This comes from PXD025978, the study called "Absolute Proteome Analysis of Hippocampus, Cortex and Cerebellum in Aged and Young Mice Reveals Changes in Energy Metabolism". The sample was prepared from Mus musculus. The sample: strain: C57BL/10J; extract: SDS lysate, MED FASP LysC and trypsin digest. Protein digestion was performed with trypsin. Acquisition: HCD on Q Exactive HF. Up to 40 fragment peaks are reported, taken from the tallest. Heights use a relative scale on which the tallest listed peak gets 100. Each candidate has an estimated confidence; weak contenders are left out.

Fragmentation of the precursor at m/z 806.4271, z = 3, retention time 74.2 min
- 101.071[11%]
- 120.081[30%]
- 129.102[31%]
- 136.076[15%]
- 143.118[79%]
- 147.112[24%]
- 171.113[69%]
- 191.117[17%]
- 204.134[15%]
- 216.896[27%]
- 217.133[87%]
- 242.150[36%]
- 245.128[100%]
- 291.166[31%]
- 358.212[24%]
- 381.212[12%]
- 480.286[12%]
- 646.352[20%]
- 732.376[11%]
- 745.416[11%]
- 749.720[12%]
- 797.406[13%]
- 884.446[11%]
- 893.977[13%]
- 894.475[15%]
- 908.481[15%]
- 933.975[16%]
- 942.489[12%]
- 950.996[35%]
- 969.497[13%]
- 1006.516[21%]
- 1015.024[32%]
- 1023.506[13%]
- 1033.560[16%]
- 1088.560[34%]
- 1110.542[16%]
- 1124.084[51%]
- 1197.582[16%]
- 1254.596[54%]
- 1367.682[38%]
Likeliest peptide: AVAFQNSQTRIIENLHDVAYK [0.90]
Elemental formula: C107H169N31O33 | Calculated mass: 2416.2499 Da | Error: +4.0 ppm | Intensity explained: 51% | Backbone bonds with an ion: 9 of 20 | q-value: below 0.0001 | Protein's organism: Mus musculus | Precursor neutral mass: 2416.259 Da
Peak annotations: 101.071 is Q immonium, 120.081 is F immonium, 129.102 is y1-H2O, 136.076 is Y immonium, 143.118 is a2, 147.112 is y1, 171.113 is b2, 242.150 is b3, 381.212 is y3, 480.286 is y4, 732.376 is y6, 749.720 is y19+++, 893.977 is y15++, 894.475 is y15++ iso1, 942.489 is y16-NH3++, 950.996 is y16++, 969.497 is b17++, 1006.516 is y17-NH3++, 1015.024 is y17++, 1088.560 is y18++, 1124.084 is y19++